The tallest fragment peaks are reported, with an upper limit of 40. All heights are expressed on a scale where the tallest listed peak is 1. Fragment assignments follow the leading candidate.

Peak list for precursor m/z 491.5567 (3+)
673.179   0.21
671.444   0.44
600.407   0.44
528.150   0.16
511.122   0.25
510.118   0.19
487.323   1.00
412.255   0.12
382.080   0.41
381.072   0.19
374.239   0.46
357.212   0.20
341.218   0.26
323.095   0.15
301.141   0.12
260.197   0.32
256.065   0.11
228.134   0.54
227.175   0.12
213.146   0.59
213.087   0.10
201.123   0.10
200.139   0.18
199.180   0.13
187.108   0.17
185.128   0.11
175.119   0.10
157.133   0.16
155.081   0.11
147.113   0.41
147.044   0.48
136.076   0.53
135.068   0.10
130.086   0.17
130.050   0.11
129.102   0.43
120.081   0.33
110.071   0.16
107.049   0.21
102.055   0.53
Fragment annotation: 102.06 = imm E, 129.10 = y1-H2O+, 130.09 = y1-NH3+, 136.08 = imm Y, 147.11 = y1+, 260.20 = y2+, 341.22 = int LLN, 357.21 = y3-NH3+, 374.24 = y3+, 412.26 = int ALLN, 487.32 = y4+, 510.12 = b4+, 600.41 = y5+, 671.44 = y6+, 673.18 = b5+
What it could be:
* QAQEYEALLNIK with an iron(III) ion in place of three protons (+52.911 Da); the site is not settled: 90%
Precursor neutral mass: 1471.648 Da

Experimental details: Species listed for the study: Homo sapiens and Mus musculus. Proteolysis was carried out with trypsin. Which instrument? Q Exactive.